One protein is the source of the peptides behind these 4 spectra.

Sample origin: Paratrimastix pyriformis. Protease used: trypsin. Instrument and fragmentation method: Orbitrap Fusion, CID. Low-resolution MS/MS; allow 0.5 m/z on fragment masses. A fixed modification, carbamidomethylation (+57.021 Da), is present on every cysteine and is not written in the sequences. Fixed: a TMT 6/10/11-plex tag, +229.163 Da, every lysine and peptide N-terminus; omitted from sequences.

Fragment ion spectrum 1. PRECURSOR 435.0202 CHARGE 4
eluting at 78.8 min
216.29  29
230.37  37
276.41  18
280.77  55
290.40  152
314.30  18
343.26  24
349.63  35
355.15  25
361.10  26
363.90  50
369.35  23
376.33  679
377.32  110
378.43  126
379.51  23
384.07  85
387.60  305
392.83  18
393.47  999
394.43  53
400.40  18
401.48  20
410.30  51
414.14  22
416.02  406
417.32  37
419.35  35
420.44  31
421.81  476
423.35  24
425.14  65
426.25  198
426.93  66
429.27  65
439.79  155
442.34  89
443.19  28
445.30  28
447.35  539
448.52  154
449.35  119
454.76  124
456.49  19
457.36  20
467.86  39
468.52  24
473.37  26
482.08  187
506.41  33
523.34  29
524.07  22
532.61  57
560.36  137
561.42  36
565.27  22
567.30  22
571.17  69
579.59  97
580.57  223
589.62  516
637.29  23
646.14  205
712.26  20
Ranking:
* IVHFVHTNLAK: 99%
Fragment annotation:
376.33	y1
447.35	y2
560.36	y3
506.41	y7(2+)
343.26	b1
442.34	b2
290.40	b3(2+)
482.08	b6(2+)
589.62	b8(2+)
393.47	b8(3+)
646.14	b9(2+)
454.76	b10(3+)
377.32	y1+i
443.19	b2+i
448.52	y2+i

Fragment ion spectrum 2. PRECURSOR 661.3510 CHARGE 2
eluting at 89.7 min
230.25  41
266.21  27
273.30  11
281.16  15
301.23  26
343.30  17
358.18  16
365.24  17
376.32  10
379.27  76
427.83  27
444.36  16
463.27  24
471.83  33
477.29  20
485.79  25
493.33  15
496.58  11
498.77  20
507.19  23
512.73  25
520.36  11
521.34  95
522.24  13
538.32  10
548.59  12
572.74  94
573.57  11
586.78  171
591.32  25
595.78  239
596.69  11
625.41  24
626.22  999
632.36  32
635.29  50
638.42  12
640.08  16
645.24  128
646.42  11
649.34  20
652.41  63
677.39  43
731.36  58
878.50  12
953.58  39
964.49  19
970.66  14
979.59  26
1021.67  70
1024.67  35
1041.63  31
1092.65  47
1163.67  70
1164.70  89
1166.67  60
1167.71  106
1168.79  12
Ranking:
* AGYRPPVAMM: 99%
Fragment annotation:
281.16	y2
645.24	y6
301.23	b1
521.34	b3
677.39	b4
485.79	b7(2+)
1041.63	b8
586.78	b9(2+)
953.58	b7-17
1024.67	b8-17
652.41	precursor-18(2+)
522.24	b3+i
646.42	y6+i

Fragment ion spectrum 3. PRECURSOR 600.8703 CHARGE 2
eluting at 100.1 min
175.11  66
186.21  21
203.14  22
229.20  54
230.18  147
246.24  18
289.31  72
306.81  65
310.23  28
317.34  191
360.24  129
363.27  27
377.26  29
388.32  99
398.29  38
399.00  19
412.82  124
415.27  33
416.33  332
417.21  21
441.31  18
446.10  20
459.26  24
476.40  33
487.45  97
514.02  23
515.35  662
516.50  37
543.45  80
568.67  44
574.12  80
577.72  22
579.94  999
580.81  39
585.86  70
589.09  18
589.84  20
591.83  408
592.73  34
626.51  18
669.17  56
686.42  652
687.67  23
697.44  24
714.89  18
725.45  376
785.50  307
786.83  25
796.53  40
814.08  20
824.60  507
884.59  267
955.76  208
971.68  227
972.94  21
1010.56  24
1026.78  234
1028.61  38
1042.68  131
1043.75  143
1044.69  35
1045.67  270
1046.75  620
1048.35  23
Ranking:
* SVVPLVMAR: 99%
Fragment annotation:
175.11	y1
246.24	y2
377.26	y3
476.40	y4
686.42	y6
785.50	y7
884.59	y8
317.34	b1
416.33	b2
515.35	b3
725.45	b5
824.60	b6
955.76	b7
1026.78	b8
229.20	y2-17
360.24	y3-17
459.26	y4-17
398.29	b2-18
289.31	a1
388.32	a2
487.45	a3
591.83	precursor-18(2+)
417.21	b2+i
516.50	b3+i

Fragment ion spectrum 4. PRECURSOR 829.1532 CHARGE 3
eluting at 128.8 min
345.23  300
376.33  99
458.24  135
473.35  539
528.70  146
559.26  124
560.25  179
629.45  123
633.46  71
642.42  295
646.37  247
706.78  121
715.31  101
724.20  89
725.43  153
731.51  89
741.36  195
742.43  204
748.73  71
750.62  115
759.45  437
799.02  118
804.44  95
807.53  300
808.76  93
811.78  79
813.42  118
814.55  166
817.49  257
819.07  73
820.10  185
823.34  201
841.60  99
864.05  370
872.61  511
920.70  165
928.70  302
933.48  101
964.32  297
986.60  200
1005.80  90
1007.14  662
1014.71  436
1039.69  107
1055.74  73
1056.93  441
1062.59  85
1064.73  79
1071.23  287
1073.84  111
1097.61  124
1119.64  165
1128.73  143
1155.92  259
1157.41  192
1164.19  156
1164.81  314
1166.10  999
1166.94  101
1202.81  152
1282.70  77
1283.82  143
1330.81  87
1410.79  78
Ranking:
* DITSIINSEQVQSVLRPK: 99%
Fragment annotation:
376.33	y1
473.35	y2
629.45	y3
841.60	y5
928.70	y6
1155.92	y8
1283.82	y9
642.42	y9(2+)
750.62	y11(2+)
807.53	y12(2+)
864.05	y13(2+)
920.70	y14(2+)
964.32	y15(2+)
1014.71	y16(2+)
1071.23	y17(2+)
345.23	b1
458.24	b2
559.26	b3
646.37	b4
759.45	b5
986.60	b7
1202.81	b9
1330.81	b10
715.31	b11(2+)
1007.14	b16(2+)
1039.69	y7-17
633.46	y9-18(2+)
1005.80	y16-18(2+)
731.51	a5
872.61	b14(2+) or b6

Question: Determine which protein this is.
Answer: 60S ribosomal protein L4-B (PAPYR_3199, A0ABQ8UQ40).

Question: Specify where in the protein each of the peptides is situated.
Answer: IVHFVHTNLAK (622-632), SVVPLVMAR (718-726), AGYRPPVAMM (861-870), DITSIINSEQVQSVLRPK (874-891).

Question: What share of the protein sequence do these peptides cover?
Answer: Sequence coverage is 5% (48 of 936 residues).